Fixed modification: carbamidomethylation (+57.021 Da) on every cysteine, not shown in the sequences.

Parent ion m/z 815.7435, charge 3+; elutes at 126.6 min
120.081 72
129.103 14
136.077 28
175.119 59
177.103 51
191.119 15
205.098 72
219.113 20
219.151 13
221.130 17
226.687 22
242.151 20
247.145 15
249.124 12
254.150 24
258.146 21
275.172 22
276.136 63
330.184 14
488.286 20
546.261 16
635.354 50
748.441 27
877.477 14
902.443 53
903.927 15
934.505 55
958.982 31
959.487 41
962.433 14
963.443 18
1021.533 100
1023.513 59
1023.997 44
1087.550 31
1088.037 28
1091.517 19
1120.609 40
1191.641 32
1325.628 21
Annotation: nothing assigned
Rank 1: no reliable match
Neutral mass: 2444.209 Da

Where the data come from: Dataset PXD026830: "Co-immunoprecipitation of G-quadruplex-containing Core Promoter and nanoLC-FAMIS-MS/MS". The sample was sourced from Homo sapiens. The study asks how G-quadruplex structures in core promoter DNA influence transcription by identifying nuclear proteins that bind a biotin-labeled G4-forming core promoter DNA. Pull-downs with HEK293T nuclear extract were done with or without the G4-stabilizing ligand TMPyP4 (20 µM). The sample: strain: HEK293T; material: nuclear extract; extract: pull-down with biotinylated G4-containing core promoter DNA; treatment: TMPyP4; dose: 20 µM. Proteolytic enzyme: trypsin. Fragmentation was carried out by HCD, with Orbitrap Exploris 480 as the instrument.